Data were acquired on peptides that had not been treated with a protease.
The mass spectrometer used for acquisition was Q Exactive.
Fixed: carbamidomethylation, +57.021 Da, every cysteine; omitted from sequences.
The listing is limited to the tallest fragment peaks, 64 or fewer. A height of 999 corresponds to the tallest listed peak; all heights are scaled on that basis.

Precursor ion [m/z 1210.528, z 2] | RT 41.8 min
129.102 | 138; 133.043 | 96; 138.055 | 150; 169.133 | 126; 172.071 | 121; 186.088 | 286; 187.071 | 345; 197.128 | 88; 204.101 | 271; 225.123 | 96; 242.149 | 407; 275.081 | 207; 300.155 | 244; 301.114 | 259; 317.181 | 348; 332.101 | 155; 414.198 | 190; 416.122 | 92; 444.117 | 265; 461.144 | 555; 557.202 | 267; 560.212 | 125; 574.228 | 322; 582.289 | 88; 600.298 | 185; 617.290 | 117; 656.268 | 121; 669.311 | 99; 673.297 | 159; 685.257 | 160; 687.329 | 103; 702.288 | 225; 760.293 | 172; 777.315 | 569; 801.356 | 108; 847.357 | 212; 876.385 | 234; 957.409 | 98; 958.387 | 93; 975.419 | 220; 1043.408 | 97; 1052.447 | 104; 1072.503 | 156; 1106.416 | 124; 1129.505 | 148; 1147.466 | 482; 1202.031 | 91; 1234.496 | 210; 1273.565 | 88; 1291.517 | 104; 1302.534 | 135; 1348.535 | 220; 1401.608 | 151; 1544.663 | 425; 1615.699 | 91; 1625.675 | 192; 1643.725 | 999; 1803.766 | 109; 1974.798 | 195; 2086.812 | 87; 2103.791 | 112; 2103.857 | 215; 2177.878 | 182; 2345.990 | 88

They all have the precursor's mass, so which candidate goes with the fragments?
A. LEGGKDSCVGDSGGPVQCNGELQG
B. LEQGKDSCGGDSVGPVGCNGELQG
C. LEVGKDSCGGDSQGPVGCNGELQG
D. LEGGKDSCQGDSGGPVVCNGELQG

D fits best.

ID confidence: very strong, 99%
Explained peaks:
mz,ion
133.04,C(cam) immonium
169.13,internal PV-28
172.07,internal NG
186.09,y(2)-18
187.07,y(2)-17
197.13,internal PV
204.10,y(2)
225.12,b(2)-18
242.15,internal LQ
275.08,internal CN
300.16,b(3)
301.11,internal QGD
317.18,y(3)
332.10,internal CNG
414.20,internal NGEL
461.14,internal CQGD
582.29,b(6)-18
600.30,b(6)
617.29,y(6)
669.31,b(7)-18
687.33,b(7)
760.29,y(7)-17
777.32,y(7)
847.36,b(8)
876.39,y(8)
957.41,b(9)-18
958.39,b(9)-17
975.42,b(9)
1052.45,b(21)^2
1072.50,y(10)
1147.47,b(11)
1234.50,b(12)
1273.57,y(13)
1291.52,b(13)
1348.54,b(14)
1544.66,b(16)
1643.73,b(17)
1803.77,b(18)
1974.80,b(20)
2086.81,b(21)-17
2103.86,b(21)